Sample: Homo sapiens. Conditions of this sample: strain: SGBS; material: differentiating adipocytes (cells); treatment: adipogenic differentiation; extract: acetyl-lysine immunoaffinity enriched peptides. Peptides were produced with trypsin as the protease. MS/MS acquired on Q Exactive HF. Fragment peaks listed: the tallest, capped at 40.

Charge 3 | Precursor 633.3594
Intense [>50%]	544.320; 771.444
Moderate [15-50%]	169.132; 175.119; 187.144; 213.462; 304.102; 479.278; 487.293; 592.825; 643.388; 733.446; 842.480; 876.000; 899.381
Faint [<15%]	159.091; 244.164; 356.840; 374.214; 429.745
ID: FDK[+42.0106]TRPVVAAGAVGLAQR (near certain)
Modified residues: acetylation on K3; Elemental formula: C84H140N26O24; Monoisotopic mass: 1897.0534 Da; Backbone bonds with an ion: 9 of 17; Protein match: Medium-chain specific acyl-CoA dehydrogenase, mitochondrial (ACADM, P11310); Position in protein: 277-294; Taxon: Homo sapiens; Observed mass: 1897.056 Da
Marked peaks: y1 at 175.119 | y3 at 374.214 | y4 at 487.293 | y5 at 544.320 | y6 at 643.388 | y8 at 771.444 | y9 at 842.480 | y17++ at 876.000 | b11++ at 592.825